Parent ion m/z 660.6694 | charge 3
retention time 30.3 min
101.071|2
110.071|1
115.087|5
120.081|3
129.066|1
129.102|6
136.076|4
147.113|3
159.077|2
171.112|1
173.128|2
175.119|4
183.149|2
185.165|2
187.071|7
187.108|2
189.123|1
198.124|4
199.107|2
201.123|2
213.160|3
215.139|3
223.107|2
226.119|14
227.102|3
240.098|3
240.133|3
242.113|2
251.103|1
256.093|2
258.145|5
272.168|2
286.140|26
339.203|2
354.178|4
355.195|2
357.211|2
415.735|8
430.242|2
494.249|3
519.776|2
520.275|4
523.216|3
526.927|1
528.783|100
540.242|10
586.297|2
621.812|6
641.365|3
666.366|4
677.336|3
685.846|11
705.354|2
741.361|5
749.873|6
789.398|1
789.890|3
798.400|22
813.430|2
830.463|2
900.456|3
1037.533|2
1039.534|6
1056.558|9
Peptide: ADVVPQQADPEFPRASPR
Probability correct: 99%
Other candidates: -
Calculated mass: 1978.9861 Da | Error: +0.1 ppm | Explained intensity: 79% | Order taken from the database: A1-D2, P10-E11, F12-R14, A15-P17
Assignments:
ion	m/z
Imm-Q	101.071
Imm-F	120.081
a2	159.077
y1	175.119
b2	187.071
internal PQ-CO	198.124
internal PE-CO	199.107
internal PQ	226.119
internal PE	227.102
a3	258.145
b3	286.140
internal PQQ	354.178
y7^2	415.735
y4	430.242
y9-H2O^2	519.776
y9-NH3^2	520.275
y9^2	528.783
internal PQQAD	540.242
y10^2	586.297
y11^2	621.812
y6-NH3	666.366
y12-NH3^2	677.336
y12^2	685.846
y13-NH3^2	741.361
y13^2	749.873
y14-H2O^2	789.398
y14-NH3^2	789.890
y14^2	798.400
y7-NH3	813.430
y7	830.463
y9-NH3	1039.534
y9	1056.558

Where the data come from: Fragmentation used: HCD. Origin: chemical peptide synthesis.